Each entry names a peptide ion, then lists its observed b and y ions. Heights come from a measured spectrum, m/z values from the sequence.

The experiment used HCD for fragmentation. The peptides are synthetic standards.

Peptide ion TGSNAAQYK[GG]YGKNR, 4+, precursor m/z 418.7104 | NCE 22
159.076	6	b2
319.174	3	y5(2+)
360.151	13	b4
390.872	5	y8(3+)
414.551	4	y9(3+)
431.188	64	b5
440.243	19	y6(2+)
474.278	3	y4
499.908	4	b13(3+)
502.226	8	b6
505.255	6	y12(3+)
521.775	100	y7(2+)
524.262	11	y13(3+)
585.804	91	y8(2+)
621.323	27	y9(2+)
637.342	9	y5
656.841	12	y10(2+)

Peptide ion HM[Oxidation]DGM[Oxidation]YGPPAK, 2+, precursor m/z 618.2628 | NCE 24
147.113	25	y1
285.102	85	b2
315.203	37	y3
400.129	30	b3
412.255	56	y4
461.165	26	b8(2+)
469.277	32	y5
549.733	42	y10(2+)
824.270	73	b7
836.397	52	y8
951.424	100	y9
1098.459	99	y10

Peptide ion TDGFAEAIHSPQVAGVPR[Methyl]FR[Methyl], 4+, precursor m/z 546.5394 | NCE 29
189.135	3	y1
217.082	44	b2
274.103	21	b3
380.235	1	y6(2+)
385.565	3	y10(3+)
415.753	4	y7(2+)
421.172	3	b4
460.262	22	y12(3+)
465.288	4	y8(2+)
497.956	7	y13(3+)
521.635	18	y14(3+)
529.317	2	y9(2+)
564.650	25	y15(3+)
577.843	49	y10(2+)
588.329	87	y16(3+)
603.373	1	y4
621.359	69	y11(2+)
637.351	18	y17(3+)
656.359	100	y18(3+)
689.889	81	y12(2+)
694.701	27	y19(3+)
746.431	23	y13(2+)
781.949	22	y14(2+)
846.471	10	y15(2+)
881.989	8	y16(2+)

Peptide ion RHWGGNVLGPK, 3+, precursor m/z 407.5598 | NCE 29
147.113	12	y1
147.587	21	b2(2+)
207.639	2	y4(2+)
240.627	23	b3(2+)
244.166	37	y2
269.138	26	b4(2+)
294.167	100	b2
297.648	17	b5(2+)
301.187	69	y3
354.670	67	b6(2+)
404.204	36	b7(2+)
414.271	55	y4
460.746	5	b8(2+)
464.256	3	y9(2+)
480.247	6	b3
489.257	6	b9(2+)
513.340	17	y5
532.785	2	y10(2+)
537.268	5	b4
537.783	3	b10(2+)
594.290	15	b5
627.382	16	y6
684.404	32	y7
708.332	52	b6
741.425	81	y8
807.401	19	b7
920.485	2	b8
927.505	8	y9
977.506	4	b9

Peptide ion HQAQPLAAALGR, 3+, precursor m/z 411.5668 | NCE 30
175.119	9	y1
232.140	7	y2
233.114	15	b4(2+)
266.125	10	b2
281.640	11	b5(2+)
337.162	8	b3
338.182	4	b6(2+)
345.224	13	y3
373.701	2	b7(2+)
384.740	1	y8(2+)
409.219	2	b8(2+)
416.262	21	y4
465.220	100	b4
487.299	36	y5
558.336	76	y6
671.420	6	y7
675.357	7	b6
746.394	3	b7
768.473	2	y8

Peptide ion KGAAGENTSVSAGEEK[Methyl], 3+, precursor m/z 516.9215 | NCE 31
161.128	6	y1
274.140	2	y5(2+)
290.171	13	y2
314.656	1	b7(2+)
317.656	3	y6(2+)
328.198	3	b4
365.180	6	b8(2+)
367.190	1	y7(2+)
385.219	2	b5
419.214	3	y3
476.235	37	y4
514.262	12	b6
547.272	27	y5
611.283	2	y12(2+)
628.305	15	b7
634.304	100	y6
710.831	3	y15(2+)
729.353	13	b8
733.373	33	y7
816.385	22	b9
820.405	17	y8
915.453	5	b10

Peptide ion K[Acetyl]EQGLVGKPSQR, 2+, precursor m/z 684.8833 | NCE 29
175.119	10	y1
300.155	32	b2
390.210	2	y3
428.214	19	b3
471.280	5	y9(2+)
485.235	12	b4
487.262	100	y4
535.309	41	y10(2+)
598.320	23	b5
599.831	12	y11(2+)
615.357	13	y5
672.379	96	y6
697.388	19	b6
754.409	5	b7
771.447	57	y7
882.504	8	b8
884.531	13	y8
941.553	47	y9
1069.611	40	y10
1194.648	1	b11
1198.654	10	y11

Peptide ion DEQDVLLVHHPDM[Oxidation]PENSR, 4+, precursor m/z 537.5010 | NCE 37
175.119	16	y1
245.077	55	b2
262.151	13	y2
301.648	16	y5(2+)
373.135	10	b3
376.194	52	y3
481.206	19	y8(2+)
488.162	21	b4
505.237	19	y4
520.924	3	y13(3+)
549.735	37	y9(2+)
587.231	10	b5
602.289	100	y5
618.265	22	y10(2+)
629.284	6	b16(3+)
642.323	5	b11(2+)
667.799	15	y11(2+)
700.315	3	b6
724.341	26	y12(2+)
749.325	27	y6
780.883	13	y13(2+)
864.352	13	y7
961.404	83	y8
1098.463	16	y9

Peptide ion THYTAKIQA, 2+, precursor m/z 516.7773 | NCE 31
218.114	16	y2
239.114	100	b2
331.198	6	y3
402.177	25	b3
408.224	3	b7(2+)
459.293	8	y4
466.253	30	y8(2+)
472.253	4	b8(2+)
503.225	5	b4
530.330	8	y5
574.262	12	b5
631.377	17	y6
702.357	6	b6
794.441	41	y7
815.441	6	b7

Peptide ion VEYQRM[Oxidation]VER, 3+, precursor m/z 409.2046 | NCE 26
175.119	7	y1
229.118	15	b2
304.162	1	y2
353.687	3	y5(2+)
403.230	1	y3
417.716	7	y6(2+)
499.248	100	y7(2+)
550.265	2	y4
563.769	88	y8(2+)
823.377	2	b6